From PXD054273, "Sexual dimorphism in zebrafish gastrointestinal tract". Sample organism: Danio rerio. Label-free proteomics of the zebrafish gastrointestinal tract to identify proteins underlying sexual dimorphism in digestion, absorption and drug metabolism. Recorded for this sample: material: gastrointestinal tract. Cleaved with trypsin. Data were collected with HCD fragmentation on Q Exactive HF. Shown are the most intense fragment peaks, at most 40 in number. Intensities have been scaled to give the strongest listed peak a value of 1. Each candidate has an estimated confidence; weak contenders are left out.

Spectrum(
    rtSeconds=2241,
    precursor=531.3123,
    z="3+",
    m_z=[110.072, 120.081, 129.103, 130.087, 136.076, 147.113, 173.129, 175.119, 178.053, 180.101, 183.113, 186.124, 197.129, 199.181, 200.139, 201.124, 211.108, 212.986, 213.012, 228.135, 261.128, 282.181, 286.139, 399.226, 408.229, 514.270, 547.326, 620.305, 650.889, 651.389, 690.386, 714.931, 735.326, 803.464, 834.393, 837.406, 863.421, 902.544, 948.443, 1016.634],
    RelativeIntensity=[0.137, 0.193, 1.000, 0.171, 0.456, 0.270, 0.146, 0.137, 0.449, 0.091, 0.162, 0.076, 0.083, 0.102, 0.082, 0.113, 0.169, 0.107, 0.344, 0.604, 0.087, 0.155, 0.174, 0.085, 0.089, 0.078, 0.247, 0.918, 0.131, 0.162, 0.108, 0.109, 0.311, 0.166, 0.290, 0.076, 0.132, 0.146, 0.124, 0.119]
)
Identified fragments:
147.113 y1 +K
547.326 y5
803.464 y7 +QK
902.544 y8 +V
650.889 y11²⁺ +VE[Carbamidomethyl]I
714.931 y12²⁺ +K
690.386 b5
129.103 y1-H2O
130.087 y1-NH3
399.226 VE[Carbamidomethyl]I internal
120.081 Imm-F
136.076 Imm-Y
651.389 y11²⁺ 13C
Ranking:
1) YKVE[Carbamidomethyl]IVQKPFGVK (60%)
2) YK[Carbamidomethyl]VEIVQKPFGVK (10%)
The fragments leave the site open.
Neutral mass: 1590.915 Da